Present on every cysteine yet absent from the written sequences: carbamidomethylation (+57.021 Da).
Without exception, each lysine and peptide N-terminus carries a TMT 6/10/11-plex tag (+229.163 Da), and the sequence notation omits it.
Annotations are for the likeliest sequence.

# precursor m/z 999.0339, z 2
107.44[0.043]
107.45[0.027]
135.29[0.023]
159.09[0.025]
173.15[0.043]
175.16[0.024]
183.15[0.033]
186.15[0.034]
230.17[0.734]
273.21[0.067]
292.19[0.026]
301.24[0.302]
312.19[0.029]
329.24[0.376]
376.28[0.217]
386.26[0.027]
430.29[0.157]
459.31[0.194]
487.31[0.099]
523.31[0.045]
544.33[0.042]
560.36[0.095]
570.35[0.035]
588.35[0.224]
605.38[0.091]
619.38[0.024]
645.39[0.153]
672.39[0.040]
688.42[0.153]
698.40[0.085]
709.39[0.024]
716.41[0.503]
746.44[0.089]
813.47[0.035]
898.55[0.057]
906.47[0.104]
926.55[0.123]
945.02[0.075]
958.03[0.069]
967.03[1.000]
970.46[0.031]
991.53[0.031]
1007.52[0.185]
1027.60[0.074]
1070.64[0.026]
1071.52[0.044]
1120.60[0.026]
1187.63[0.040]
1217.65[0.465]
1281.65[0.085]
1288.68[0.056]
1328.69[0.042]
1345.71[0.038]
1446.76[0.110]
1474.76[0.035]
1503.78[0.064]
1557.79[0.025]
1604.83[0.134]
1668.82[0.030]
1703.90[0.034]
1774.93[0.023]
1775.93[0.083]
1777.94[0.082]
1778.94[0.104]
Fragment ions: y_1 = 376.28; y_2 = 523.31; y_3 = 709.39; y_5 = 970.46; y_6 = 1071.52; y_8 = 1281.65; y_12 = 1668.82; b_1 = 329.24; b_2 = 430.29; b_3 = 487.31; b_4 = 588.35; b_5 = 716.41; b_6 = 813.47; b_7 = 926.55; b_8 = 1027.60; b_9 = 1187.63; b_10 = 1288.68; b_11 = 1474.76; y_3-CH4SO = 645.39; y_4-CH4SO = 746.44; y_5-CH4SO = 906.47; y_6-CH4SO = 1007.52; y_7-CH4SO = 1120.60; y_8-CH4SO = 1217.65; y_9-CH4SO = 1345.71; y_11-CH4SO = 1503.78; y_12-CH4SO = 1604.83; b_4-H2O = 570.35; b_5-H2O = 698.40; b_12-CH4SO = 1557.79; a_1 = 301.24; a_3 = 459.31; a_4 = 560.36; a_5 = 688.42; a_7 = 898.55; a_11 = 1446.76; prec-CH4SO 2+ = 967.03; internal PIT = 312.19; immonium W = 159.09; cleaved tag = 230.17
Suggested sequence: VTGTQPITCTWM[Oxidation]K, 0.99
Modified residues: oxidation on M12 | Chemical formula: C82[13C]8H147N19[15N]2O25S2 | Theoretical neutral mass: 1996.0528 Da | Explained intensity: 85% | Bond coverage: 12 of 12 | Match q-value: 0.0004 | Protein match: Myosin light chain kinase, smooth muscle (Mylk, D3ZFU9) | Position in protein: 1304-1316 | Measured neutral mass: 1996.053 Da | Order not fixed by the main ion series: none

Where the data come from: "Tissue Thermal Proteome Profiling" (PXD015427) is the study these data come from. The sample derives from Rattus norvegicus. Protein cleavage by trypsin. Instrument: Q Exactive (fragmentation by HCD).